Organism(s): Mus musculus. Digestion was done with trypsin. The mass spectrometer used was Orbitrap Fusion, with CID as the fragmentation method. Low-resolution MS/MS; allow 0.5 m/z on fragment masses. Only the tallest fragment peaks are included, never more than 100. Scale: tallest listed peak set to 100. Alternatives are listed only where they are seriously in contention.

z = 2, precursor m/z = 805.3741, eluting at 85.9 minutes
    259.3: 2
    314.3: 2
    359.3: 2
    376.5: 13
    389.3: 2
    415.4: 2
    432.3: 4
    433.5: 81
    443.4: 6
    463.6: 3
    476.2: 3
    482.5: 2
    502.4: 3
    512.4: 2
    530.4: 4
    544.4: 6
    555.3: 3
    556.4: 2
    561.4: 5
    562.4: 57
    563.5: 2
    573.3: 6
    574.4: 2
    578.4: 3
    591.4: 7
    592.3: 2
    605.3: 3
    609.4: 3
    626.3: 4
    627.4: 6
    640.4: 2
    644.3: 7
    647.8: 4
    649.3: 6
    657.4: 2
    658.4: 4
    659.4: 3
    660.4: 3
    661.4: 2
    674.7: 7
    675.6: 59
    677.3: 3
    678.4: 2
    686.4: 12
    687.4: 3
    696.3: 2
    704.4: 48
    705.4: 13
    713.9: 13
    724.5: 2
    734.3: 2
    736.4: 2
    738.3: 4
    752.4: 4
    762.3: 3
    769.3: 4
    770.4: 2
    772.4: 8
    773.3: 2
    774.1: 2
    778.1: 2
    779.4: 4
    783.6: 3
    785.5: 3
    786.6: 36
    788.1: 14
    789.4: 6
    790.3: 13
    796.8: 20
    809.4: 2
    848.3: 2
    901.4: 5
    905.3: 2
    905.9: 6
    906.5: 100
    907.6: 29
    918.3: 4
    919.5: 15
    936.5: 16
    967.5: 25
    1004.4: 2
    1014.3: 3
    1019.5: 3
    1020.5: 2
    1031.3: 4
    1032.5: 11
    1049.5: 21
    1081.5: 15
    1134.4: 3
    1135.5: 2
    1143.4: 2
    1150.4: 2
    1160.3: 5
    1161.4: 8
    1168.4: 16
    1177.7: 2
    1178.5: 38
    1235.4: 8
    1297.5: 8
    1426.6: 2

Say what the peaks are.
376.5 is y1+ +K[TMT6plex], 463.6 is y2+ +S, 578.4 is y3+ +D, 738.3 is y4+ +C[Carbamidomethyl], 906.5 is y6+ +PA, 1019.5 is y7+ +I, 476.2 is b4+, 591.4 is b5+ +D, 704.4 is b6+ +I, 1032.5 is b9+ +PAC[Carbamidomethyl], 561.4 is y3-NH3+, 573.3 is b5-H2O+, 686.4 is b6-H2O+, 574.4 is b5-H2O+ iso1, 592.3 is b5+ iso1, 687.4 is b6-H2O+ iso1, 705.4 is b6+ iso1, 907.6 is y6+ iso1, 1020.5 is y7+ iso1

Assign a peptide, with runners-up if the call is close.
{"SDLC[Carbamidomethyl]DIPAC[Carbamidomethyl]DSK[TMT6plex]": "almost certain"}

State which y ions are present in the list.
y1, y2, y3, y4, y6 and y7.